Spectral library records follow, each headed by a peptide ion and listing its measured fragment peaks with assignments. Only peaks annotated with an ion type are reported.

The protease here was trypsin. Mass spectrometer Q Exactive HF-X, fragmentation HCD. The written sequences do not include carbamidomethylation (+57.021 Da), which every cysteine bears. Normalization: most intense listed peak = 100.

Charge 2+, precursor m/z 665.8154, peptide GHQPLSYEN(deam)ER
110.07, int 9 (Imm-H)
136.08, int 5 (Imm-Y)
167.10, int 14 (a2)
175.12, int 9 (y1)
195.09, int 100 (b2)
201.13, int 8 (int(LS))
304.17, int 59 (y2)
305.14, int 21 (b3-H2O)
306.12, int 14 (b3-NH3)
323.15, int 69 (b3)
559.77, int 12 (y9-H2O++)
657.31, int 13 (prec-NH3++)
911.42, int 5 (y7)
1008.48, int 93 (y8)
1027.47, int 5 (b9)
1119.51, int 13 (y9-NH3)
1136.54, int 17 (y9)
Confidence: 0.99

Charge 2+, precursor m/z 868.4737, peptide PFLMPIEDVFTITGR
120.08, int 11 (Imm-F)
217.14, int 27 (a2)
219.15, int 2 (int(VF-CO))
233.17, int 3 (int(FL-CO))
245.08, int 2 (int(ED))
245.13, int 61 (b2)
247.15, int 2 (int(VF))
249.13, int 2 (int(FT))
261.16, int 4 (int(FL))
333.20, int 4 (y3)
358.17, int 4 (int(IED))
358.22, int 97 (b3)
461.26, int 11 (a4)
489.26, int 13 (b4)
547.33, int 3 (y5)
586.31, int 3 (b5)
624.34, int 6 (y11++)
694.40, int 5 (y6)
793.46, int 7 (y7)
908.49, int 4 (y8)
1037.55, int 9 (y9)
1150.62, int 6 (y10)
1247.68, int 100 (y11)
1378.73, int 18 (y12)
1491.80, int 9 (y13)
Confidence: 0.99

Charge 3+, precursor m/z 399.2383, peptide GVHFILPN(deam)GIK
110.07, int 18 (Imm-H)
120.08, int 39 (Imm-F)
129.10, int 18 (a2)
130.09, int 10 (y1-NH3)
143.12, int 5 (int(GI-CO))
147.11, int 26 (y1)
171.12, int 2 (int(GI))
185.09, int 3 (int(PN(deam)-CO))
213.09, int 12 (int(PN(deam)))
257.14, int 3 (int(HF-CO))
260.20, int 5 (y2)
265.16, int 46 (y5++)
270.11, int 32 (int(PN(deam)G))
276.15, int 6 (b3-H2O)
285.14, int 9 (int(HF))
294.16, int 32 (b3)
317.22, int 35 (y3)
383.20, int 17 (int(LPN(deam)G))
413.24, int 9 (a4)
432.25, int 23 (y4)
441.23, int 52 (b4)
526.32, int 19 (a5)
529.31, int 100 (y5)
536.31, int 3 (b5-H2O)
554.32, int 49 (b5)
639.41, int 3 (a6)
642.39, int 4 (y6)
667.40, int 7 (b6)
Confidence: 0.99

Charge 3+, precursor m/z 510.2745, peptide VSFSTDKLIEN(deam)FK
120.08, int 95 (Imm-F)
129.10, int 57 (y1-H2O)
130.09, int 19 (y1-NH3)
147.11, int 41 (y1)
159.12, int 50 (a2)
169.10, int 8 (b2-H2O)
187.11, int 30 (b2)
207.12, int 57 (int(SF-CO))
235.11, int 25 (int(SF))
244.13, int 6 (int(DK))
276.18, int 9 (y2-H2O)
294.19, int 100 (y2)
322.15, int 4 (int(SFS))
345.18, int 4 (int(TDK))
409.21, int 14 (y3)
446.77, int 5 (y7++)
451.19, int 4 (int(FSTD))
458.27, int 4 (int(TDKL))
504.28, int 5 (y8++)
538.26, int 19 (y4)
554.81, int 11 (y9++)
589.32, int 5 (y10-H2O++)
598.32, int 34 (y10++)
651.34, int 21 (y5)
671.86, int 31 (y11++)
706.37, int 9 (y12-H2O++)
715.37, int 63 (y12++)
764.43, int 20 (y6)
878.47, int 4 (b8)
1007.56, int 8 (y8)
1108.61, int 9 (y9)
1195.64, int 15 (y10)
Confidence: 0.99

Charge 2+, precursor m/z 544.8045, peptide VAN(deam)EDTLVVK
129.10, int 100 (y1-H2O)
130.09, int 41 (y1-NH3)
143.12, int 47 (a2)
147.11, int 73 (y1)
171.12, int 27 (b2)
674.41, int 12 (y6)
803.46, int 14 (y7)
918.49, int 36 (y8)
989.53, int 22 (y9)
Confidence: 0.99